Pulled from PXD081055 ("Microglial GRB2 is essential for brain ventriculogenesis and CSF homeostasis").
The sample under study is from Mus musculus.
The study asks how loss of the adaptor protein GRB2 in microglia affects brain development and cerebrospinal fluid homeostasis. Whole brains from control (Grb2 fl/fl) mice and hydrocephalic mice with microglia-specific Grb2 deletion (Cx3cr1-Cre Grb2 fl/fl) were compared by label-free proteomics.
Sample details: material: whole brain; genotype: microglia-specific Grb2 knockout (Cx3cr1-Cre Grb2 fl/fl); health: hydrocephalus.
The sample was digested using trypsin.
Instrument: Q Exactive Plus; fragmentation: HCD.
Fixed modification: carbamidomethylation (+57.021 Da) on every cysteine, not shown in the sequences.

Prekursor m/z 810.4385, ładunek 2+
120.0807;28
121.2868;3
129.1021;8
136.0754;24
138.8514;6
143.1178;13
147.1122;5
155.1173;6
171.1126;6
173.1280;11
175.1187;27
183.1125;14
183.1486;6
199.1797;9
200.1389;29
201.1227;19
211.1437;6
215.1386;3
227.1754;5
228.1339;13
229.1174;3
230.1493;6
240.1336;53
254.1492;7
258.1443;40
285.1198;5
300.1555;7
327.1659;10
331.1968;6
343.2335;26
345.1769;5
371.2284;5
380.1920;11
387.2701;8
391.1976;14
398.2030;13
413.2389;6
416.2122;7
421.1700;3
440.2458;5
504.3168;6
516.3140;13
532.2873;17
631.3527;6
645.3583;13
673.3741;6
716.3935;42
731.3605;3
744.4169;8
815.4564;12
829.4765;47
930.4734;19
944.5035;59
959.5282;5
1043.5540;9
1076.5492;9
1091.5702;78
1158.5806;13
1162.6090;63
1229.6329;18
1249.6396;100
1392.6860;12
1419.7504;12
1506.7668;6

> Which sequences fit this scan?
LSGLSAFDIAEELVR [99%]

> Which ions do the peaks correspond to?
120.08 imm. F; 143.12 internal GL-CO; 171.11 internal GL; 173.13 a2; 175.12 y1; 183.11 b2-H2O; 201.12 b2; 229.12 internal DI; 230.15 a3; 240.13 b3-H2O; 258.14 b3; 300.16 internal DIA; 343.23 a4; 345.18 internal SGLS; 371.23 b4; 387.27 y3; 421.17 internal SAFD; 440.25 b5-H2O; 516.31 y4; 645.36 y5; 716.39 y6; 829.48 y7; 944.50 y8; 1091.57 y9; 1162.61 y10; 1249.64 y11; 1419.75 y13; 1506.77 y14